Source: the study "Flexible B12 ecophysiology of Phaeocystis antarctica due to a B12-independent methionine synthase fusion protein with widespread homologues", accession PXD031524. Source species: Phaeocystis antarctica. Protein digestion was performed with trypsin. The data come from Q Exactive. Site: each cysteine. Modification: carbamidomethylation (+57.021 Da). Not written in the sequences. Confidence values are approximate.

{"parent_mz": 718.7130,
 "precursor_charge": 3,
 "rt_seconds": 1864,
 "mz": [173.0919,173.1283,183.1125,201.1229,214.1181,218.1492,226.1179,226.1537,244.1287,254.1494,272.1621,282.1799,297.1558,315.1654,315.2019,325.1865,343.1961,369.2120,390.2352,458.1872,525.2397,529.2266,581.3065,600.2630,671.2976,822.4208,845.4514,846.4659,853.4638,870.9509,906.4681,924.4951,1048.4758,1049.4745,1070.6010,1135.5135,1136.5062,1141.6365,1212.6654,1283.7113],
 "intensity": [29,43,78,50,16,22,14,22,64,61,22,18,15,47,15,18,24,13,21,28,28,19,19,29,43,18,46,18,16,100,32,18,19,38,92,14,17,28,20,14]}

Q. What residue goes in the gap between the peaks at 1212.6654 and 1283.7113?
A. The interval measures 71.0459 and matches alanine (A), residue mass 71.0371.

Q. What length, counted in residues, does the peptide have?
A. Residue count: 23.

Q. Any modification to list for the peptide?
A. None.

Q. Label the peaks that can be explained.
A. {"218.1492": "y2 +AK", "390.2352": "y4 +TA", "845.4514": "y8", "1070.6010": "y10 +PK", "1141.6365": "y11 +A", "1212.6654": "y12 +A", "1283.7113": "y13 +A", "822.4208": "y17^2", "870.9509": "y18^2 +P", "906.4681": "y19^2 +A", "201.1229": "b2 +VT", "272.1621": "b3 +A", "343.1961": "b4 +A", "183.1125": "b2-H2O", "254.1494": "b3-H2O", "325.1865": "b4-H2O", "173.1283": "a2", "315.2019": "a4", "173.0919": "int TA", "214.1181": "int AAA", "226.1179": "int TAA-H2O", "226.1537": "int PK", "244.1287": "int TAA", "315.1654": "int TAAA", "458.1872": "int PSSGE", "529.2266": "int PSSGEA"}

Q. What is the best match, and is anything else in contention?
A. VTAAAPSSGEAAAPKPCVVTAAK - confident, 99%